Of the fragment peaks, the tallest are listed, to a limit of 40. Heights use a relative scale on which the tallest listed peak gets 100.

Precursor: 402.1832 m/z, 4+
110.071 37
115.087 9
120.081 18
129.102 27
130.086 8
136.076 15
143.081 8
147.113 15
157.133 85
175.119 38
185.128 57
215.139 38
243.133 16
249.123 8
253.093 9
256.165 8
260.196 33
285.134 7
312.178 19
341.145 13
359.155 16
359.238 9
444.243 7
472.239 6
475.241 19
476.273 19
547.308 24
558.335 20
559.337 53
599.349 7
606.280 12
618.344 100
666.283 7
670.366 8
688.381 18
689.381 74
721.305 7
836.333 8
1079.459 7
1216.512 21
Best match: LEFHDKDDMYHR (99%)
PTMs: none
Elemental formula: C70H100N20O22S
Monoisotopic mass: 1604.7042 Da
Intensity explained: 30%
Bond coverage: 9 of 11
Protein: Targeting protein for Xklp2 (LOC118264619, A0A9R0EH65)
Measured neutral mass: 1604.704 Da
Order taken from the database: L1-E2, D5-K6
Annotation:
110.07 → H immonium
120.08 → F immonium
136.08 → Y immonium
175.12 → y1
215.14 → a2
243.13 → b2
312.18 → y2
359.16 → DKD internal
475.24 → y3
606.28 → y4
721.31 → y5
836.33 → y6
1079.46 → y8
1216.51 → y9

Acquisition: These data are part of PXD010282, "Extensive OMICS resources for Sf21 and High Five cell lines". Species in the dataset: Spodoptera frugiperda and Trichoplusia ni. The sample was digested using trypsin. Multiply charged fragments may be listed at their singly charged m/z, since the data were charge-deconvoluted.